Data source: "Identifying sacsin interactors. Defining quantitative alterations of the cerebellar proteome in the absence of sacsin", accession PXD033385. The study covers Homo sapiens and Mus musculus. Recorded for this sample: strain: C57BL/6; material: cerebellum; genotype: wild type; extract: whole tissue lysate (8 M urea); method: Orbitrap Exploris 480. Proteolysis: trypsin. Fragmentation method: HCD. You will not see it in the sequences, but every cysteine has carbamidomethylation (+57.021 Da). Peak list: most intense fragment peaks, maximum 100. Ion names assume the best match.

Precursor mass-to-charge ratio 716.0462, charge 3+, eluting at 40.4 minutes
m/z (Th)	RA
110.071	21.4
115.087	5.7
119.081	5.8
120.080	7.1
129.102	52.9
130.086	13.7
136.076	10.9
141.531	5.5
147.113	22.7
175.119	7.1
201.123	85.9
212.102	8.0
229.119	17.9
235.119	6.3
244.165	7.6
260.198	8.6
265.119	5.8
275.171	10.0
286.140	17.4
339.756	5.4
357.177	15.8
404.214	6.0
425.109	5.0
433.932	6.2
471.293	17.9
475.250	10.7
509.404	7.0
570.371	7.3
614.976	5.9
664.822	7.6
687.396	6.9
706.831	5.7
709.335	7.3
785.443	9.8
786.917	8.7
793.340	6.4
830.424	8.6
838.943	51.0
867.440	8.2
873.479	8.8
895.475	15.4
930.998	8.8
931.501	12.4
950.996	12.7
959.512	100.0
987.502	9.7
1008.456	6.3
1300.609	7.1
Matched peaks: y19^2+ (959.51); a2 (201.12); y1-H2O (129.10); y16^2+ (838.94); y1 (147.11); imm. H (110.07); b2 (229.12); b3 (286.14); b4 (357.18); y17^2+ (895.48); y1-NH3 (130.09); y19-NH3^2+ (951.00); y18^2+ 13C (931.50); y5 (475.25); y3 (275.17); y10 (987.50); y9 (873.48); y18^2+ (931.00); b15^2+ (786.92); y16-NH3^2+ (830.42); y7 (687.40); y4 (404.21)
Peptide call: DIGAIPRVHAENGELVAEGAK (confident)
Modifications: none
Theoretical neutral mass: 2145.1178 Da
Cleavages seen: 12 of 20
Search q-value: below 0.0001
Neutral mass: 2145.117 Da
Stretches of unproven order: D1-I2, P6-E11, G13-E14, G19-A20